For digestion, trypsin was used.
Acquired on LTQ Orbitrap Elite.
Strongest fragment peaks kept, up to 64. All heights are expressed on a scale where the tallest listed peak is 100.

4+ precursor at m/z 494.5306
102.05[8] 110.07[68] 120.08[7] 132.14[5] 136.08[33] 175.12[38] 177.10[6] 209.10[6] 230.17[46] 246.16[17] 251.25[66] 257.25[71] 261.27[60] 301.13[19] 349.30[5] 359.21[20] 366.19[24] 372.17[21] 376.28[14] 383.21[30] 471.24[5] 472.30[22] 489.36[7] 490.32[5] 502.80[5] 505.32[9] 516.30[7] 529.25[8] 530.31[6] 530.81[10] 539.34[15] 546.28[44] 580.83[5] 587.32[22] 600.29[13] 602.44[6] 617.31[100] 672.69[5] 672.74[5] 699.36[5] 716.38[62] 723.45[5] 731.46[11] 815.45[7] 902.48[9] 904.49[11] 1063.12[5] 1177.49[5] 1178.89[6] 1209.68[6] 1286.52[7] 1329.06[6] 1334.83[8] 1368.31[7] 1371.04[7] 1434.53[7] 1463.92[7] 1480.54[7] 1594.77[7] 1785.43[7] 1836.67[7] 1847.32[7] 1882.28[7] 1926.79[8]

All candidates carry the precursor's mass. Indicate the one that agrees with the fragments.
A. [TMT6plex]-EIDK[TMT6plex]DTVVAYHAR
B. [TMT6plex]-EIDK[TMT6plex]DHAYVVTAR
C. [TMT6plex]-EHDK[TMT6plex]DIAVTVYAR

A, sequence [TMT6plex]-EIDK[TMT6plex]DTVVAYHAR.

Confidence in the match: 0.99
Annotation: 175.12 y1, 246.16 y2, 383.21 y3, 546.28 y4, 617.31 y5, 716.38 y6, 815.45 y7, 359.21 b1, 472.30 b2, 587.32 b3, 530.31 b5(2+), 580.83 b6(2+), 366.19 y3-NH3, 529.25 y4-NH3, 600.29 y5-NH3, 699.36 y6-NH3, 209.10 internal HA, 301.13 internal YH, 372.17 internal AYH, 471.24 internal VAYH, 102.05 immonium E, 110.07 immonium H, 136.08 immonium Y, 230.17 whole tag